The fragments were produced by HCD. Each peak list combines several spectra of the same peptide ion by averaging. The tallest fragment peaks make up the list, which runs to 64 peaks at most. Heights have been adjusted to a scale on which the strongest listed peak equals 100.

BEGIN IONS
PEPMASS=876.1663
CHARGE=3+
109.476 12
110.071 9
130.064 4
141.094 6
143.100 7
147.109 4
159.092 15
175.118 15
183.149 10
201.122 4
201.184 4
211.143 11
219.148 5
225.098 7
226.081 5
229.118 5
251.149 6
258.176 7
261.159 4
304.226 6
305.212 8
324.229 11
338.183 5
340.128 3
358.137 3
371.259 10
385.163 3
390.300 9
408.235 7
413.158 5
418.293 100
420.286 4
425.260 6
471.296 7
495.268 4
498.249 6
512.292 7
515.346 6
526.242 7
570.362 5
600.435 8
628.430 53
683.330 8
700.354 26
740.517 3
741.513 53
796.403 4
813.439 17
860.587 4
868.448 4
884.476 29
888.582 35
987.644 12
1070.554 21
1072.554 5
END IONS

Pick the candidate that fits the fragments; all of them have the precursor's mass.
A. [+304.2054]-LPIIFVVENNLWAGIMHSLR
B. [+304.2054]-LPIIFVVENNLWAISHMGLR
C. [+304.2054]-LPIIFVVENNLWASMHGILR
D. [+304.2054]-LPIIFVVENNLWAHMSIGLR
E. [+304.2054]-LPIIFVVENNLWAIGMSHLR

Best fit: E
Matching the b and y ions to the spectrum gives 11 for A, 11 for B, 10 for C, 10 for D and 13 for E.

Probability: 99%
Fragment annotation: y(1) = 175.118 | y(3) = 425.260 | y(4) = 512.292 | y(6) = 700.354 | y(7) = 813.439 | y(8) = 884.476 | y(9) = 1070.554 | b(1) = 418.293 | b(2) = 515.346 | b(3) = 628.430 | b(4) = 741.513 | b(5) = 888.582 | b(6) = 987.644 | y(3)-NH3 = 408.235 | y(4)-NH3 = 495.268 | y(6)-NH3 = 683.330 | y(7)-NH3 = 796.403 | a(1) = 390.300 | a(3) = 600.435 | a(5) = 860.587 | int. PI-CO = 183.149 | int. VE-CO = 201.122 | int. PI = 211.143 | int. SH = 225.098 | int. VE = 229.118 | int. HL = 251.149 | int. IF = 261.159 | int. PII = 324.229 | int. SHL = 338.183 | int. ENN-H2O = 340.128 | int. ENN = 358.137 | int. GMSH = 413.158 | int. PIIF = 471.296 | int. PIIFV = 570.362 | imm(H) = 110.071 | imm(W) = 159.092 | cleaved tag = 305.212